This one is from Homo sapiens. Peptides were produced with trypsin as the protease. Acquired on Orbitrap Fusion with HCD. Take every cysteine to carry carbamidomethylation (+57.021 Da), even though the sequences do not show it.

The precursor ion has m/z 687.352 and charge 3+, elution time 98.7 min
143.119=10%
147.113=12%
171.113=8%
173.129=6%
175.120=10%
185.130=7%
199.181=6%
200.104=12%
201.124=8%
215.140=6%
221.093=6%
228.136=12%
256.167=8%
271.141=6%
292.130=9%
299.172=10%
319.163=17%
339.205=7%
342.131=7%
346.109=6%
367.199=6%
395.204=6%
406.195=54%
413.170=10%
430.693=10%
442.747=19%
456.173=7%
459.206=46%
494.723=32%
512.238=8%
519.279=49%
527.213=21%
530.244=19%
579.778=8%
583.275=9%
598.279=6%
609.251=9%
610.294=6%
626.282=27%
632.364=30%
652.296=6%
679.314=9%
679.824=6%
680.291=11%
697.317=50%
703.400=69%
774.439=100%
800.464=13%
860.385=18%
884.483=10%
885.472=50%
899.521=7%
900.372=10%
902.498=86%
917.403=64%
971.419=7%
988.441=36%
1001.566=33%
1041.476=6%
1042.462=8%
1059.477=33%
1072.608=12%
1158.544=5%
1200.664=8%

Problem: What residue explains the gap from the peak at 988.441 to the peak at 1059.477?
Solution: Gap of 71.036 observed, consistent with residue mass 71.037 for alanine (A).

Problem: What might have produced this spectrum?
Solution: NPDEAVAYGAAVQAAILSGDK
Probability: 90%
Also possible: PNDEAVAYGAAVQAAILSGDK (5%)

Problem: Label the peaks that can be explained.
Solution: y1 at 147.113; y3 at 319.163; y4 at 406.195; y5 at 519.279; y6 at 632.364; y7 at 703.400; y8 at 774.439; y9 at 902.498; y10 at 1001.566; y11 at 1072.608; y13 at 1200.664; b4 at 456.173; b5 at 527.213; b6 at 626.282; b7 at 697.317; b8 at 860.385; b9 at 917.403; b10 at 988.441; b11 at 1059.477; b12 at 1158.544; y9-H2O at 884.483; y9-NH3 at 885.472; y9-H2O^2+ at 442.747; b6-NH3 at 609.251; b7-H2O at 679.314; b7-NH3 at 680.291; b9-NH3 at 900.372; b10-NH3 at 971.419; b11-H2O at 1041.476; b11-NH3 at 1042.462; internal AV-CO at 143.119; internal AV at 171.113; internal LS-CO at 173.129; internal AI at 185.130; internal QA at 200.104; internal LS at 201.124; internal YG at 221.093; internal VQ at 228.136; internal AAI at 256.167; internal QAA at 271.141; internal AYG at 292.130; internal AVQ at 299.172; internal PDE at 342.131; internal PDEA at 413.170; internal PDEAV at 512.238; internal PDEAVA at 583.275

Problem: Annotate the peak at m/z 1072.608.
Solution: m/z 1072.608 represents y11, namely the last 11 residues (AVQAAILSGDK), charge 1+.

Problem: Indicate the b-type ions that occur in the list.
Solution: b4, b5, b6, b7, b8, b9, b10, b11 and b12.

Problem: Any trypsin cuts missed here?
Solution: No missed sites.